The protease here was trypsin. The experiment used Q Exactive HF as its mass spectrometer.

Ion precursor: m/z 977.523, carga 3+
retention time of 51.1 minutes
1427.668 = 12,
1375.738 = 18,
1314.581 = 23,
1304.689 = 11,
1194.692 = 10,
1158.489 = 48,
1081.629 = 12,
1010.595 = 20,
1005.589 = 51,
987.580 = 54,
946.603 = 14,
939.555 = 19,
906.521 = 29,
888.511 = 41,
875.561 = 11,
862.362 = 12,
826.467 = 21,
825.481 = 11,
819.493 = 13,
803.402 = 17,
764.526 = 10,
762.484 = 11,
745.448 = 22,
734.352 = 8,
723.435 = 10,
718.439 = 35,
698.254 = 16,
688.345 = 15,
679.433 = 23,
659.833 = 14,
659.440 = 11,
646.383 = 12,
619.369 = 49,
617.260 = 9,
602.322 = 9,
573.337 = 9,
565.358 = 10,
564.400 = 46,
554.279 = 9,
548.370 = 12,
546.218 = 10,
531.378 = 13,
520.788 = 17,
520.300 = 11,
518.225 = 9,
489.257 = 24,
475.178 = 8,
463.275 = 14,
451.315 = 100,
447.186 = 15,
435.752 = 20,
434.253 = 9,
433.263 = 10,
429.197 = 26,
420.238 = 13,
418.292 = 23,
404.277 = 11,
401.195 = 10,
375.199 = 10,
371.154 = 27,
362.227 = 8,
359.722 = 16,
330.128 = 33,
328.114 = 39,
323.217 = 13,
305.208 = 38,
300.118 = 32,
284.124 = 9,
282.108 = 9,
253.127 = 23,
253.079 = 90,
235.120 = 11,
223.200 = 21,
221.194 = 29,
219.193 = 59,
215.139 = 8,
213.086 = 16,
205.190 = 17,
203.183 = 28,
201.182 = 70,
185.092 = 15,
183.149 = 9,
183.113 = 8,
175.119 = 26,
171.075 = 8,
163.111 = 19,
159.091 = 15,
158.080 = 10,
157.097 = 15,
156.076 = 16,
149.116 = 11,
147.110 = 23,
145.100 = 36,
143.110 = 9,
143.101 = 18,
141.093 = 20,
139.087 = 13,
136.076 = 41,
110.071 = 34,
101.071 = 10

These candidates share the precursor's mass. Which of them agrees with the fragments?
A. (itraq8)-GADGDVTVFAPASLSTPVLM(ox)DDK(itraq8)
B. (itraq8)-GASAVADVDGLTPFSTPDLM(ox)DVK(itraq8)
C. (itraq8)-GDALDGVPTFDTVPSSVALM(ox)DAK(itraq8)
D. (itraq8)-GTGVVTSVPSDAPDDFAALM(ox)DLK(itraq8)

D

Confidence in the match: fairly confident
Annotated peaks: int(PSD-H2O) (282.108), int(DAP) (284.124), int(PSD) (300.118), int(PDD) (328.114), b1 (362.227), int(PSDA) (371.154), y1 (451.315), b2 (463.275), b3 (520.300), int(PDDFA) (546.218), y2 (564.400), int(PDDFAA) (617.260), b4 (619.369), y3 (679.433), b5 (718.439), b6 (819.493), y4 (826.467), b7-H2O (888.511), b7 (906.521), y5 (939.555), b8-H2O (987.580), b8 (1005.589), y6 (1010.595), y7 (1081.629), b11 (1304.689), b12 (1375.738)